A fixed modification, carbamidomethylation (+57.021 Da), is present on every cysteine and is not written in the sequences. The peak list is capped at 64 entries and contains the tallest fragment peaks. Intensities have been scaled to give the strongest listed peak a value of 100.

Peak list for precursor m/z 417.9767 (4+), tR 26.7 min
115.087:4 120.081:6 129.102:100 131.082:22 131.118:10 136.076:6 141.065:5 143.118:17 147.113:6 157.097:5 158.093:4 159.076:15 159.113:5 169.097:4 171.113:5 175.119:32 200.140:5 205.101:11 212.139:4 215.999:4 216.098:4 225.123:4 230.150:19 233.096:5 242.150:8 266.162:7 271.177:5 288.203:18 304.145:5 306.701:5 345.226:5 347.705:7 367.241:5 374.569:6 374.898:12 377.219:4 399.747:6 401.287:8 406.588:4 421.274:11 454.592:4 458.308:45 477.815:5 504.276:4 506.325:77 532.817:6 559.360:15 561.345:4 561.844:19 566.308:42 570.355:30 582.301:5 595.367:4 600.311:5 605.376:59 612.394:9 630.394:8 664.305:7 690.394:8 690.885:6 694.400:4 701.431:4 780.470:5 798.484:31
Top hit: GTMTNTHKPAATGIIR [99%]
Formula: C70H121N23O22S; Neutral mass: 1667.878 Da; Order not shown by the fragments: G1-T2, T4-K8
Identified fragments:
131.082,a2
141.065,b2-18
158.093,y1-17
159.076,b2
175.119,y1
271.177,y2-17
288.203,y2
399.747,y8(2+)
401.287,y3
458.308,y4
504.276,y14(3+)
559.360,y5
630.394,y6
690.394,y13(2+)
701.431,y7
780.470,y8-18
798.484,y8

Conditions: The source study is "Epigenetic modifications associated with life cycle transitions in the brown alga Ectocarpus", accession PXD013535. Organism(s): Ectocarpus siliculosus. Conditions of this sample: strain: Ec32; material: histones from isolated nuclei; extract: acid-extracted histones, SDS-PAGE gel band, protease digest. The protease here was trypsin. Fragment spectra were generated by HCD and measured on Q Exactive HF-X.